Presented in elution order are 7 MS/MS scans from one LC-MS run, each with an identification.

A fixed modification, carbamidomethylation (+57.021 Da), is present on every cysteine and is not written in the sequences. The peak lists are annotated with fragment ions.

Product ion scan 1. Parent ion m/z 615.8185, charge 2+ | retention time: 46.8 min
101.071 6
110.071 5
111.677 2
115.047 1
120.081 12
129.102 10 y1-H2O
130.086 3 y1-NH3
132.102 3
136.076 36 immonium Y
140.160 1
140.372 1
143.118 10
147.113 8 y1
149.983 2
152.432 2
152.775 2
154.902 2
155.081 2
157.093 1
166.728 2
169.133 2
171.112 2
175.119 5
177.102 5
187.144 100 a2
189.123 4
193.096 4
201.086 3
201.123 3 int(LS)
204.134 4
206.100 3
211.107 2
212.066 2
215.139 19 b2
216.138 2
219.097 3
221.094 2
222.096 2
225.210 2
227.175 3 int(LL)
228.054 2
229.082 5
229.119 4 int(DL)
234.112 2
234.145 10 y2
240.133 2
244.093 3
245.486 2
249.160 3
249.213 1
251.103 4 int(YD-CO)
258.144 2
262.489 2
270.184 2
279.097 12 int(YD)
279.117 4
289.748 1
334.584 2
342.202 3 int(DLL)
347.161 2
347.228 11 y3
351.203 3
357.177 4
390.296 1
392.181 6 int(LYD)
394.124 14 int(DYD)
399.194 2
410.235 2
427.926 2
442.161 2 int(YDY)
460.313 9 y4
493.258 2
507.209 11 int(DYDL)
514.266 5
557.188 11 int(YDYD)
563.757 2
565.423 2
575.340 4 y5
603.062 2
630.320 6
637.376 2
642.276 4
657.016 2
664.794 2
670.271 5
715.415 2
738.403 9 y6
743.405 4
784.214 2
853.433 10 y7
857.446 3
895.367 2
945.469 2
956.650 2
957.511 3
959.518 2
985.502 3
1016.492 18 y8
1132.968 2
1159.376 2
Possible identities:
* TLYDYDLLSK	0.99
PTMs: none; Theoretical neutral mass: 1229.6180 Da

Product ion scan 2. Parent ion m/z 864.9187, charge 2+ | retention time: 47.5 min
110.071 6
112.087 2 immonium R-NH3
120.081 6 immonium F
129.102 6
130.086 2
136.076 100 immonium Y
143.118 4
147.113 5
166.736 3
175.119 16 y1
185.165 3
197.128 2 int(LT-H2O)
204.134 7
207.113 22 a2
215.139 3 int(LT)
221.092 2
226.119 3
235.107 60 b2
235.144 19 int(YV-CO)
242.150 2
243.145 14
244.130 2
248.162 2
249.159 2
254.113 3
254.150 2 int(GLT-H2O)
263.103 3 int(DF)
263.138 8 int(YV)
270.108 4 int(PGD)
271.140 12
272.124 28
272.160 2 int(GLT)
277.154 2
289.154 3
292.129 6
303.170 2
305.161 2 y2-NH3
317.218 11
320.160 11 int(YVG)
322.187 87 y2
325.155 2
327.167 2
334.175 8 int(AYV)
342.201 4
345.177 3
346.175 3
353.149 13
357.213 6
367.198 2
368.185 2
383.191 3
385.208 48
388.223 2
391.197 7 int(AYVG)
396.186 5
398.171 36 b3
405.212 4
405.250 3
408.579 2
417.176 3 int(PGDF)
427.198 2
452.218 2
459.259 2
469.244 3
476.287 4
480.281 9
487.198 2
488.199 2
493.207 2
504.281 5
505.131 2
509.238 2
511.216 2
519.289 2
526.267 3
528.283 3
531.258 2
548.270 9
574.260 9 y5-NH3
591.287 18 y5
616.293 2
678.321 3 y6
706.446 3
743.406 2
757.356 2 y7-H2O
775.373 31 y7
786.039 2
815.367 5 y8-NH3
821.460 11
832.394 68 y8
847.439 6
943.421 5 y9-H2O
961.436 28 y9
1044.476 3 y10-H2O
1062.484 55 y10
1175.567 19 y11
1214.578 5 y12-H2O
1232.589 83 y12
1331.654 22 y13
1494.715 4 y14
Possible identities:
* YAYVGLTEGPSPGDFR	0.99
PTMs: none; Theoretical neutral mass: 1727.8155 Da

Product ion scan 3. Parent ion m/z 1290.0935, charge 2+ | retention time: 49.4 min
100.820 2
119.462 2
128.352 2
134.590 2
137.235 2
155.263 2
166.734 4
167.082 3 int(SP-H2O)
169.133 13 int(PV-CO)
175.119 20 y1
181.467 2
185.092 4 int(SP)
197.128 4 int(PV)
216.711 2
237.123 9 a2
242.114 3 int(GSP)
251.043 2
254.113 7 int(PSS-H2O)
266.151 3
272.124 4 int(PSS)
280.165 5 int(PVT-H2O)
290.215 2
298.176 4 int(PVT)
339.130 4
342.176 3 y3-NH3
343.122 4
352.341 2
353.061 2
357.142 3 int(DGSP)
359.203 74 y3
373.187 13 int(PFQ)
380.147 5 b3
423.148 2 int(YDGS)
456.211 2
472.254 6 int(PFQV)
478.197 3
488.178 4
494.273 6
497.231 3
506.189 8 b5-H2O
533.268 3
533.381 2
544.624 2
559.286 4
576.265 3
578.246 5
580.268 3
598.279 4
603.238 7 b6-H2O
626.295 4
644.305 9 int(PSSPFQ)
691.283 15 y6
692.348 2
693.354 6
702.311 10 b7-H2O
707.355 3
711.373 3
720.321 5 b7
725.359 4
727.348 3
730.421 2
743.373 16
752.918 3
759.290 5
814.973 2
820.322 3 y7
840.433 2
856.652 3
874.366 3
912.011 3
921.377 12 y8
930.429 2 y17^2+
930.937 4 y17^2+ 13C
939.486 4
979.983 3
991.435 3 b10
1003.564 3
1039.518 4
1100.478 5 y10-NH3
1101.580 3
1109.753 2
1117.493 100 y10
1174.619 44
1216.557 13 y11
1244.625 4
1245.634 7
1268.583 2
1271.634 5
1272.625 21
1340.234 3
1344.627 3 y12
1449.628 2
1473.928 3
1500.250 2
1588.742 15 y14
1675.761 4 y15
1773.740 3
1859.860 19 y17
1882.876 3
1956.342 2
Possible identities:
* TYDGSPVPSSPFQVPVTEGCDPSR	0.99
PTMs: only the fixed ones; Theoretical neutral mass: 2578.1646 Da

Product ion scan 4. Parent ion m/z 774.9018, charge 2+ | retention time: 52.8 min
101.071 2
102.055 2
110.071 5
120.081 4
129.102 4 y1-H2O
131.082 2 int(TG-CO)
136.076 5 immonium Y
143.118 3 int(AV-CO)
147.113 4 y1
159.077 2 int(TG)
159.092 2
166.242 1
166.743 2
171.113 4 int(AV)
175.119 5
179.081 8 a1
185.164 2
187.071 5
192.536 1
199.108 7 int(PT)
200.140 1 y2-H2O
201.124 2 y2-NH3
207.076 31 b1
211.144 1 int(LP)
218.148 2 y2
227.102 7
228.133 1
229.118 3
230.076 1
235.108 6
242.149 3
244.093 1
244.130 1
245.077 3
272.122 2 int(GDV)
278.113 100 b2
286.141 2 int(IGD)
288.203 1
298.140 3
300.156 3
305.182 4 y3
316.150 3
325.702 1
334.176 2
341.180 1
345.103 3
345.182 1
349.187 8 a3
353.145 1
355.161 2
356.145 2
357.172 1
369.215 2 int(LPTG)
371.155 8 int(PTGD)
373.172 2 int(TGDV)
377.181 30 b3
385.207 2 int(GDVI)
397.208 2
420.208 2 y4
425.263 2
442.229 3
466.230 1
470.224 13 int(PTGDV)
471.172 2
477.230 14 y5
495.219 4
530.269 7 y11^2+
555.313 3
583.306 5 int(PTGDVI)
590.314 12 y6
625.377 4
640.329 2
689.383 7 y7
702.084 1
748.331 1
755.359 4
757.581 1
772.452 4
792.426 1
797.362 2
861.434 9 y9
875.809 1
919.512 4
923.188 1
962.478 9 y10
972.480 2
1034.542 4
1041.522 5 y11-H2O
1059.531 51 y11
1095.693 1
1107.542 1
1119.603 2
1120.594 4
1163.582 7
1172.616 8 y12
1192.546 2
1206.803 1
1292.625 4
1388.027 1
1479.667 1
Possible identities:
* [+43.0058]-YAVLPTGDVIGDSAK	0.99
PTMs: carbamylation on the N-terminus; Theoretical neutral mass: 1547.7831 Da

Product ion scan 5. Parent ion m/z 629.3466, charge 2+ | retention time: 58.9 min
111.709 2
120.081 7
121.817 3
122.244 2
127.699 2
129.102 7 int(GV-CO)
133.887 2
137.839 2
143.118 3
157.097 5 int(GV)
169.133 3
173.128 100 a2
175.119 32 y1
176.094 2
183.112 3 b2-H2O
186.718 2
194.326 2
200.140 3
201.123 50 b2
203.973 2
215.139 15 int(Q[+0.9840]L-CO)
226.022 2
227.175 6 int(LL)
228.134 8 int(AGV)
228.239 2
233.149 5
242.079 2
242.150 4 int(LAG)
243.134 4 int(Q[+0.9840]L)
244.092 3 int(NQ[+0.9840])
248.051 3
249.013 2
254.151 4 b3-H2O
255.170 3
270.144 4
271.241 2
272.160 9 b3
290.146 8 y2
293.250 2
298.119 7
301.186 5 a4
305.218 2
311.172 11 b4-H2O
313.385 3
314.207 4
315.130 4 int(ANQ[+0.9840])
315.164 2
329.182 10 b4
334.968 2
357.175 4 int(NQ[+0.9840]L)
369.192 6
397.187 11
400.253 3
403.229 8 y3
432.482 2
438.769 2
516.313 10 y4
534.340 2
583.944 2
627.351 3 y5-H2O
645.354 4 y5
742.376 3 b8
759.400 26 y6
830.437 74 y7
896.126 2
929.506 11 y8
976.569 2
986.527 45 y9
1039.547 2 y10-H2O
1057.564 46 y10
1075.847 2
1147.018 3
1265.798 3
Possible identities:
* SLAGVANQ[+0.9840]LLDR	0.90
* SLAGVAN[+0.9840]QLLDR	0.05
The site of the modification is ambiguous.
PTMs: deamidation on Q8; Theoretical neutral mass: 1256.6725 Da

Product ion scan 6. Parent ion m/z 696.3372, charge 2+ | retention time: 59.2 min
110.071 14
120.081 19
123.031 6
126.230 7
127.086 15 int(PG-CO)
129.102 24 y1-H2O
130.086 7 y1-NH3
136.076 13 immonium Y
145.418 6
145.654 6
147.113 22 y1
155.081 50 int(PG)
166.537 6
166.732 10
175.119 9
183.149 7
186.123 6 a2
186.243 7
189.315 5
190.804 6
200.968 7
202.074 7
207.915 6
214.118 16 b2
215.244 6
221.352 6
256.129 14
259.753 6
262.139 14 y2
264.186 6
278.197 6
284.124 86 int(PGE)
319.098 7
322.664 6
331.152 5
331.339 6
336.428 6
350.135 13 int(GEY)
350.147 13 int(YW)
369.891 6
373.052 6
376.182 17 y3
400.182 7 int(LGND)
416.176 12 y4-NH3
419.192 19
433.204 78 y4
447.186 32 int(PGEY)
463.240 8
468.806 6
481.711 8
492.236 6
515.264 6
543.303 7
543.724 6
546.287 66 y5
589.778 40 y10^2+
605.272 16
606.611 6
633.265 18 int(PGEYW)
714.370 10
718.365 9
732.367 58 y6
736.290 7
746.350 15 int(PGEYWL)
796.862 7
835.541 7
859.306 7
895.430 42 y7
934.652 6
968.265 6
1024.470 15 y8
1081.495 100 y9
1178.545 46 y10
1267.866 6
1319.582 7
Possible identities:
* [+43.0058]-GLPGEYWLGNDK	0.99
PTMs: carbamylation on the N-terminus; Theoretical neutral mass: 1390.6517 Da

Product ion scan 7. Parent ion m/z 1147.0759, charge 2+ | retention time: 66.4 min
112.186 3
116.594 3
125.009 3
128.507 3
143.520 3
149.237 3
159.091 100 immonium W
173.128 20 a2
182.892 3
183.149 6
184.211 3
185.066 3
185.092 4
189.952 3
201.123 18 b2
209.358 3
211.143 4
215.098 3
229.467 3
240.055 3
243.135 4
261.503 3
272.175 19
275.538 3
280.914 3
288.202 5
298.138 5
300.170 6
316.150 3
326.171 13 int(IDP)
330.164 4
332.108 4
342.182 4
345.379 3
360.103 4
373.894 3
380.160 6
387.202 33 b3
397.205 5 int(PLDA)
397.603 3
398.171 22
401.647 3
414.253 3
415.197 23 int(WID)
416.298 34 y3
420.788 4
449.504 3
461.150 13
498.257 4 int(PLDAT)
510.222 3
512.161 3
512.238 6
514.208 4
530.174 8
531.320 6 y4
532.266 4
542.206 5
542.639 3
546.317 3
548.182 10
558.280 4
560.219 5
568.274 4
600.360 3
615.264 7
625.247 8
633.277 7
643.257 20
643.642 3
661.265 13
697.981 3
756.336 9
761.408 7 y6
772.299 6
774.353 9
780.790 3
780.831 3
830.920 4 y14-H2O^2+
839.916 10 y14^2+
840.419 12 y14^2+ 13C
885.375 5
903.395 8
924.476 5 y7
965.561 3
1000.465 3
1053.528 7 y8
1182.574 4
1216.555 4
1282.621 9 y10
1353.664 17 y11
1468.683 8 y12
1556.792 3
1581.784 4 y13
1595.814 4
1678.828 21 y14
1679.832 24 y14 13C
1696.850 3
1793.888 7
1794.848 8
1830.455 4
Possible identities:
* TVWIDPLDATQEYTEDLRK	0.99
PTMs: none; Theoretical neutral mass: 2292.1274 Da

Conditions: Biological source: Homo sapiens. Recorded for this sample: clinical group: histologically normal; time: adult; material: lung; extract: basic reversed-phase peptide fractionation; method: basic reversed-phase fractionation, LTQ Orbitrap Velos; fraction: 12. Fragmentation mode: HCD.